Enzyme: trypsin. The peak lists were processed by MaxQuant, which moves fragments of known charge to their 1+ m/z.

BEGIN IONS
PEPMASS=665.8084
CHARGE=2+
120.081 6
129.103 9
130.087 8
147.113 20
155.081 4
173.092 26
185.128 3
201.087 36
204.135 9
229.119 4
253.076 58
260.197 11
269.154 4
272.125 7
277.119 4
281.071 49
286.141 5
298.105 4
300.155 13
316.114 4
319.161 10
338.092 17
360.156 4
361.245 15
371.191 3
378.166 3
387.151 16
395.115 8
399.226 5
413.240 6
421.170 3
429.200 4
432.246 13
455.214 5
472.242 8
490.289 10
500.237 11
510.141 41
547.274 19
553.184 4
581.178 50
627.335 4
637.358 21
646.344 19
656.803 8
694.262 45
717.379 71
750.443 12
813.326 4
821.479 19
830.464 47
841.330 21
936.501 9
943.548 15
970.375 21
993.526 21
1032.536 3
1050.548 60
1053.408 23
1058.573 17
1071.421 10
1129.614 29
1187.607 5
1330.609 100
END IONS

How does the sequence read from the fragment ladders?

Precursor at m/z 665.8084 and 2+, hence neutral mass 1329.602 Da.

The y series is read from the C-terminus and starts from water plus a proton (19.018):
y1 147.113: +128.095 = K
y2 260.197: +113.084 = L/I
y3 361.245: +101.048 = T
y4 490.289: +129.044 = E
y5 637.358: +147.069 = F
y6 750.443: +113.085 = L/I
y7 821.479: +71.036 = A
y8 936.501: +115.022 = D
y9 993.526: +57.025 = G
y10 1050.548: +57.022 = G
y11 1187.607: +137.059 = H
From: last y ion; to: whole peptide (MH+); difference: 143.00 = a gap that this step does not resolve

b series, N-terminal residue first, counted from a proton (1.007):
b? 281.071: +280.064 = a gap that this step does not resolve
b? 338.092: +57.021 = G
b? 395.115: +57.023 = G
b? 510.141: +115.026 = D
b? 581.178: +71.037 = A
b? 694.262: +113.084 = L/I
b? 841.330: +147.068 = F
b? 970.375: +129.045 = E
b? 1071.421: +101.046 = T
Last b -> MH+ - H2O (whole peptide): 241.18 = possibly K + L/I

These steps get as far as <gap 143.00>HGGDALFETLK, leaving the gaps open. Read L as L or I.

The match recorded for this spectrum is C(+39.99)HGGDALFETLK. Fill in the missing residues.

143.00 Da is C(+39.99), whose residues add up to 143.004.
Total: 1329.602 Da calculated, 1329.602 Da from the precursor.

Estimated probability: 0.90
Fragment ions: precursor at 1330.609 | y(10) at 1050.548 | a(2) at 253.076 | b(6) at 581.178 | b(2) at 281.071 | b(7) at 694.262 | b(5) at 510.141 | b(10)-H2O at 1053.408 | y(5) at 637.358 | y(9) at 993.526 | b(9) at 970.375 | b(8) at 841.330 | y(1) at 147.113 | y(7) at 821.479 | b(3) at 338.092 | y(3) at 361.245 | int. DAL at 300.155 | y(6) at 750.443 | y(2) at 260.197 | b(10) at 1071.421 | y(4) at 490.289 | y(1)-H2O at 129.103 | y(8) at 936.501 | y(1)-NH3 at 130.087 | b(4) at 395.115 | precursor-H2O^2 at 656.803 | imm F at 120.081 | y(11) at 1187.607 | int. FE at 277.119 | int. FET-H2O at 360.156 | a(6) at 553.184 | b(8)^2 at 421.170 | int. AL at 185.128 | int. FET at 378.166 | y(10)-H2O at 1032.536